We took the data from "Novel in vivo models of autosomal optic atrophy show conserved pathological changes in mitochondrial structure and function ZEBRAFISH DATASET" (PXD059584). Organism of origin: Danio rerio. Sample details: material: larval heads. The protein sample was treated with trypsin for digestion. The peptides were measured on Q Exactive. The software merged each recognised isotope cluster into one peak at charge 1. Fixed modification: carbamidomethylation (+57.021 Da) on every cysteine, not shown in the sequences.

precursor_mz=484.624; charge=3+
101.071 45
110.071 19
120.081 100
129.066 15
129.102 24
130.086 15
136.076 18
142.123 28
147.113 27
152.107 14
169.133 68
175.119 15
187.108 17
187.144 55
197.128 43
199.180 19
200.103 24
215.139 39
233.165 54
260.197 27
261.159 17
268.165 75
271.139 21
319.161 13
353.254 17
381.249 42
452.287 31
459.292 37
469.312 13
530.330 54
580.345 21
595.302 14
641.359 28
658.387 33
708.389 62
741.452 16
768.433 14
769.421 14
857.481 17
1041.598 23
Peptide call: LTPVALAQQAAQLK
Conf.: near certain
Formula: C65H114N18O19
Calculated monoisotopic mass: 1450.8508 Da
Intensity explained: 55%
Bond coverage: 8 of 13
Source protein: Dynactin subunit 2 (dctn2, Q7T3H1)
Residues: 135-148
Measured neutral mass: 1450.850 Da
Marked peaks: 268.165 -> int. PVA, 187.144 -> a2, 530.330 -> y5, 101.071 -> Imm-Q, 197.128 -> b2-H2O, 381.249 -> int. PVAL, 215.139 -> b2, 459.292 -> y4, 658.387 -> y6, 452.287 -> int. PVALA, 641.359 -> y6-NH3, 260.197 -> y2, 147.113 -> y1, 129.102 -> y1-H2O, 1041.598 -> y10, 271.139 -> int. QAA, 580.345 -> int. PVALAQ, 857.481 -> y8, 130.086 -> y1-NH3, 769.421 -> y7-NH3